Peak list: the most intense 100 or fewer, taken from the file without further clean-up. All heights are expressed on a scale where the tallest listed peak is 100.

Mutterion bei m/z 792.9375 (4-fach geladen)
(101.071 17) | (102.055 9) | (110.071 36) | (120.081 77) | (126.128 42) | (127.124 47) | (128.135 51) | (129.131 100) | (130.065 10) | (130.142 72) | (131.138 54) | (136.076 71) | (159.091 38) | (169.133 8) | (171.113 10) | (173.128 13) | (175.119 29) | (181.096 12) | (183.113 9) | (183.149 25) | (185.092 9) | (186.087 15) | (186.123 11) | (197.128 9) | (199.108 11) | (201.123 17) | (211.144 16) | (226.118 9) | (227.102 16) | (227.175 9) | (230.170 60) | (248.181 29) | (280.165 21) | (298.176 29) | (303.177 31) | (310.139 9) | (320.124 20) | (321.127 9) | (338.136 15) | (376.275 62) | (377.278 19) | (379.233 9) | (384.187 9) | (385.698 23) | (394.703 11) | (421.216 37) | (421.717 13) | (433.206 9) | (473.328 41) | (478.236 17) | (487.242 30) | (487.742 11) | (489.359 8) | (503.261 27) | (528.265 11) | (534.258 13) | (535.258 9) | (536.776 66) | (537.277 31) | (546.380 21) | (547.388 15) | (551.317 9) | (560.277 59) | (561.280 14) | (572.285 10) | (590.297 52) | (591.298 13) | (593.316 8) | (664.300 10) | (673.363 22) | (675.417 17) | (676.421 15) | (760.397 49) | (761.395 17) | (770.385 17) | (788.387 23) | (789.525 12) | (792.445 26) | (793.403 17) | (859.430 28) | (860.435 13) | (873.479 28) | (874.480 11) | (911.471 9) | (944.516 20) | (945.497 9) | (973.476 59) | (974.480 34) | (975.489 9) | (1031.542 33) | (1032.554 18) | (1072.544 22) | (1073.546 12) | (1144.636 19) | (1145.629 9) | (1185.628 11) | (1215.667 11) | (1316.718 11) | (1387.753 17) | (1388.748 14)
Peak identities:
m/z 129.131: reporter ion
m/z 130.142: reporter ion
m/z 230.170: cleaved tag
m/z 973.476: b8
m/z 560.277: y5
m/z 131.138: reporter ion
m/z 590.297: b4
m/z 128.135: reporter ion
m/z 760.397: y7
m/z 127.124: reporter ion
m/z 126.128: reporter ion
m/z 974.480: b8 iso1
m/z 1031.542: y10
m/z 303.177: y2
m/z 175.119: y1
m/z 298.176: internal LSP
m/z 859.430: b7
m/z 873.479: y8
m/z 503.261: b3
m/z 788.387: b6
m/z 1072.544: b9
m/z 673.363: y6
m/z 280.165: internal LSP-H2O
m/z 944.516: y9
m/z 1144.636: y11
m/z 1032.554: y10 iso1
m/z 761.395: y7 iso1
m/z 1387.753: y14
m/z 101.071: imm Q
m/z 770.385: b6-H2O
m/z 561.280: y5 iso1
m/z 1388.748: y14 iso1
m/z 860.435: b7 iso1
m/z 591.298: b4 iso1
m/z 1073.546: b9 iso1
m/z 874.480: y8 iso1
m/z 1215.667: y12
m/z 1316.718: y13
m/z 1185.628: b10
m/z 572.285: b4-H2O
m/z 102.055: imm E
m/z 975.489: b8 iso2
m/z 384.187: internal PTAN
Assignment: (+229.16)-SGESPTANVLLSPLSVATALSALSLGAEQR 0.99
Elemental formula: C134[13C]4H235N36[15N]O47; Mass error: -1.0 ppm; Explained intensity: 53%; Cleavages seen: 19 of 29; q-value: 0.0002; From protein: Pigment epithelium-derived factor (SERPINF1, Q95121); Position in protein: 68-97; Organism: Bos taurus; Residues the ladder does not order: S1-E3, P5-T6, L11-V16, G26-E28

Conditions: Material from Bos taurus was analysed. Conditions of this sample: material: serum. Proteins were proteolysed with trypsin. The data come from Q Exactive.